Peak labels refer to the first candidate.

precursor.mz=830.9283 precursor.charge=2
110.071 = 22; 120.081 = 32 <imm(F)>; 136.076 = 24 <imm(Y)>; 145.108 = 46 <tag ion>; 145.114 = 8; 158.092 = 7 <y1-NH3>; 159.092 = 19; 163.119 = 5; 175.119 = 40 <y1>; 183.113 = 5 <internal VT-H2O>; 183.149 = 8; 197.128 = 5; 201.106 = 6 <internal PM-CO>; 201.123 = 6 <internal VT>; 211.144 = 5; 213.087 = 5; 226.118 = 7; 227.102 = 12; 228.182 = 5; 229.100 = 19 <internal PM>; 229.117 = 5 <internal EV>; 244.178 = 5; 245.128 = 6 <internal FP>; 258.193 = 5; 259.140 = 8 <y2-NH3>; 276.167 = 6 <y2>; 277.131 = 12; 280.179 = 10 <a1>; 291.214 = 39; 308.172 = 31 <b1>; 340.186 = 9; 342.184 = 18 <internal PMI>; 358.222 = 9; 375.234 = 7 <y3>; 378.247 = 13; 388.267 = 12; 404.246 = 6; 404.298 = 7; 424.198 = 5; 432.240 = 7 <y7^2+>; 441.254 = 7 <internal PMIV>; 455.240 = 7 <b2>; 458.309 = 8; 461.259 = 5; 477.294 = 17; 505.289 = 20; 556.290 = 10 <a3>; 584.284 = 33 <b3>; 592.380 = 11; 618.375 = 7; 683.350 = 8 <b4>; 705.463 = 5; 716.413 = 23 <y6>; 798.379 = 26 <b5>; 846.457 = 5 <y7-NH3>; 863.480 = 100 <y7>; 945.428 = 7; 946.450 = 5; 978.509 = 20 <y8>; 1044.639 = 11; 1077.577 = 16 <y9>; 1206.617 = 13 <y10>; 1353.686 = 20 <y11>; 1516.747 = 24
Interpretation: [iTRAQ4plex]-YFEVDFPMIVTR
Probability correct: 99%
Alternatives: none
Molecular formula: C76[13C]3H117N16[15N]O20S | Explained intensity: 63% | Protein: Leucine carboxyl methyltransferase 1 (Lcmt1, A2RTH5) | Observed mass: 1659.842 Da

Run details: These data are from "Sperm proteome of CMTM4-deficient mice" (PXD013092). Sampled organism(s): Mus musculus. Sample conditions: material: sperm; itraq mix: Cmtm4 knockout and wild type. Enzymatic digestion was performed using trypsin. The instrument in this experiment was Q Exactive.